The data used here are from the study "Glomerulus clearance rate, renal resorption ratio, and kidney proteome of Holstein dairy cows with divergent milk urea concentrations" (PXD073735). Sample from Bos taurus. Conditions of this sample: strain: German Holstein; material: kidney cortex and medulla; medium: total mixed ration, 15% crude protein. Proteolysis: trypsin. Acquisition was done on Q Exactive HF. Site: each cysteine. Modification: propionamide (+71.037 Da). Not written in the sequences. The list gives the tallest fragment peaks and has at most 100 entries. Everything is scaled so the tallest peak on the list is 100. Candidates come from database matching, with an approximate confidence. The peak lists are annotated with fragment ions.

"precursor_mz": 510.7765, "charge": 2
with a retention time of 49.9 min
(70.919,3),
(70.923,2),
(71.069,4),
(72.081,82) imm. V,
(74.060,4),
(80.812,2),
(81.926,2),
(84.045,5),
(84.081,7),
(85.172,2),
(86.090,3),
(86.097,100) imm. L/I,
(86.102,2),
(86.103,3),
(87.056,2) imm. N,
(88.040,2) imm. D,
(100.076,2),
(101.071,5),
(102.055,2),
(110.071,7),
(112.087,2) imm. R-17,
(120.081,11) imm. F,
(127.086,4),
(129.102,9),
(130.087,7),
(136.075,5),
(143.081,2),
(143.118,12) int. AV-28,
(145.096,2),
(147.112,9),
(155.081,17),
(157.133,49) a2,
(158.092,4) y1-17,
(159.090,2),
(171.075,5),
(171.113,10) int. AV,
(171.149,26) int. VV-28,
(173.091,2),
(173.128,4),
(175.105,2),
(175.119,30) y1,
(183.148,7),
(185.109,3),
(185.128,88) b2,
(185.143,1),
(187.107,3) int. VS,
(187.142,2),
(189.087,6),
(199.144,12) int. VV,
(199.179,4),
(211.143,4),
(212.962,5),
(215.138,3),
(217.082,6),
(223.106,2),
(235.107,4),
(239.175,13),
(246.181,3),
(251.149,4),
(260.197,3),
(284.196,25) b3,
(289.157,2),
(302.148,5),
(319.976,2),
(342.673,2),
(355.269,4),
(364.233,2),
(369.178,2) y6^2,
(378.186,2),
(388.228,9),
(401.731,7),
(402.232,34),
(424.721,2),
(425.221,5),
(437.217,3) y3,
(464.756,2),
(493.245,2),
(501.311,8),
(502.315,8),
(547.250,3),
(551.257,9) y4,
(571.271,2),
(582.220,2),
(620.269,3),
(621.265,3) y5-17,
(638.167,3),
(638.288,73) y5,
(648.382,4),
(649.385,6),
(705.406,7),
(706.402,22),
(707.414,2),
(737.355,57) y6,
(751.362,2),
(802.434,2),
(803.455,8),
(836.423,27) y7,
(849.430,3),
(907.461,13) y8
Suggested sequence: LAVVSNFDR - 99%
Molecular formula: C45H73N13O14
Calculated mass: 1019.5400 Da
Explained intensity: 64%
Cleavages seen: 7 of 8
Taxon: Bos taurus
Observed mass: 1019.538 Da
Likely interfering peptide: DTPGFIVNR, charge 2, m/z 509.77; its peaks: b2 217.082, y3 388.228, y4 501.311, y5 648.382, y6 705.406